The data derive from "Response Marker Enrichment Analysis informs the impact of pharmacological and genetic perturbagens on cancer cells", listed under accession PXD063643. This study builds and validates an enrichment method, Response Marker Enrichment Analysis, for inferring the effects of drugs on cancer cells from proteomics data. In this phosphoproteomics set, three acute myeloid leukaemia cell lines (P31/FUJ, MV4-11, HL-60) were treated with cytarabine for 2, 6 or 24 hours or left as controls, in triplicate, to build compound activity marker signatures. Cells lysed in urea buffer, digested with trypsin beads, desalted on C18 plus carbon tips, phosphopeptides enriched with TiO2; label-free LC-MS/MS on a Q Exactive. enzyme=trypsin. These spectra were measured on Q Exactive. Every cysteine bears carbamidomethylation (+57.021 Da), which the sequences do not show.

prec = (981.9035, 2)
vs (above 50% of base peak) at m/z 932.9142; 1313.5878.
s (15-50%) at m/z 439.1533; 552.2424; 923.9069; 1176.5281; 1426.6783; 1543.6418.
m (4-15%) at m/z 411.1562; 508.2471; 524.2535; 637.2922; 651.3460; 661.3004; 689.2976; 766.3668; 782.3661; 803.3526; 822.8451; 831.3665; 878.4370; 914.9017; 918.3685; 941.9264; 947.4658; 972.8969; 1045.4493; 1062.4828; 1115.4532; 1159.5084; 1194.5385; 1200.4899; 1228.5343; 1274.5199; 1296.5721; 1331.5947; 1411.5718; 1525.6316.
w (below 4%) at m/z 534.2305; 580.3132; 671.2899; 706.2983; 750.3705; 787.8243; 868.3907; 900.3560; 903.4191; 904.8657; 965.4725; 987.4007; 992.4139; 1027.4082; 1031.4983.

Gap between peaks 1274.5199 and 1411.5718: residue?
Observed difference: 137.0519. Matching residue: histidine (H). Residue mass: 137.0589.

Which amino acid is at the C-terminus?
Residue: arginine (R).

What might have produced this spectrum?
* (+42.01)-SGDHLHNDS(+79.97)QIEADFR | very high, 99%

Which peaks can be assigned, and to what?
932.9142 = prec-H3PO4^2 | 1313.5878 = y11-H3PO4 | 1543.6418 = b14-H3PO4 | 1176.5281 = y10-H3PO4 | 439.1533 = b4 | 1426.6783 = y12-H3PO4 | 552.2424 = b5 | 947.4658 = y8-H3PO4 | 782.3661 = y13-H3PO4^2 | 1062.4828 = y9-H3PO4 | 918.3685 = b8 | 1274.5199 = y10 | 689.2976 = b6 | 508.2471 = y4 | 1411.5718 = y11 | 822.8451 = y13-NH3^2 | 637.2922 = y5 | 878.4370 = y7 | 1115.4532 = b10-H3PO4 | 831.3665 = y13^2 | 972.8969 = prec-H2O^2 | 803.3526 = b7 | 1045.4493 = y8 | 1228.5343 = b11-H3PO4 | 534.2305 = b5-H2O | 706.2983 = y11^2 | 868.3907 = y15-H3PO4^2 | 1027.4082 = y8-H2O | 750.3705 = y6 | 671.2899 = b6-H2O | 900.3560 = b8-H2O | 987.4007 = b9-H3PO4

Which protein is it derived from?
DNA topoisomerase 1 (TOP1, P11387), residues 2 to 17.

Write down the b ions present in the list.
b4, b5, b6, b7 and b8.

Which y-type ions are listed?
y4, y5, y6, y7, y8, y10, y11 and y13.

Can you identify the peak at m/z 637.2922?
The m/z 637.2922 peak is y5, meaning the last 5 residues (EADFR), charge 1+.